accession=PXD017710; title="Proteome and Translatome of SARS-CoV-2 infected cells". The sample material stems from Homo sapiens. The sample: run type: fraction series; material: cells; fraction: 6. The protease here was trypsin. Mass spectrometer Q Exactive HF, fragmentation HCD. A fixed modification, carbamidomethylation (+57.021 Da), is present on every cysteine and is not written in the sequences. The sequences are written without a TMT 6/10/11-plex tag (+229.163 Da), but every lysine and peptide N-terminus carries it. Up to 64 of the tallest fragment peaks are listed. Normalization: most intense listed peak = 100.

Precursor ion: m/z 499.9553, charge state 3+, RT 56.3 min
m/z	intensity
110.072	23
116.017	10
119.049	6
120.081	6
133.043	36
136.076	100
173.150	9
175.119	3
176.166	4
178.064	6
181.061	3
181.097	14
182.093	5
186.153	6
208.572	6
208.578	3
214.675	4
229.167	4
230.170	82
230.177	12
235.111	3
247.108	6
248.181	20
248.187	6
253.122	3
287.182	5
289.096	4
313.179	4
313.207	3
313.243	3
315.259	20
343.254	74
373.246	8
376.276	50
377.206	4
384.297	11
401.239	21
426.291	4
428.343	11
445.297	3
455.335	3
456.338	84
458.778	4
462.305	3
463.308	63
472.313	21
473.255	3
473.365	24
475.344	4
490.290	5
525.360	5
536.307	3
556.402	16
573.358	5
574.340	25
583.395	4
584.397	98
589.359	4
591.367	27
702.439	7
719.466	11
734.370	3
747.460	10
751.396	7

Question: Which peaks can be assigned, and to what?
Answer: 376.276 y(1) | 463.308 y(2) | 591.367 y(3) | 751.396 y(4) | 343.254 b(1) | 456.338 b(2) | 584.397 b(3) | 747.460 b(4) | 445.297 y(2)-H2O | 573.358 y(3)-H2O | 574.340 y(3)-NH3 | 287.182 y(3)-H2O++ | 734.370 y(4)-NH3 | 315.259 a(1) | 428.343 a(2) | 556.402 a(3) | 719.466 a(4) | 289.096 int(CQ) | 133.043 imm(C(cam)) | 136.076 imm(Y) | 230.170 tag ion

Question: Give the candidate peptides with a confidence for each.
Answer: LIQYCQSK
Estimated probability: 99%
Alternative assignments: none in contention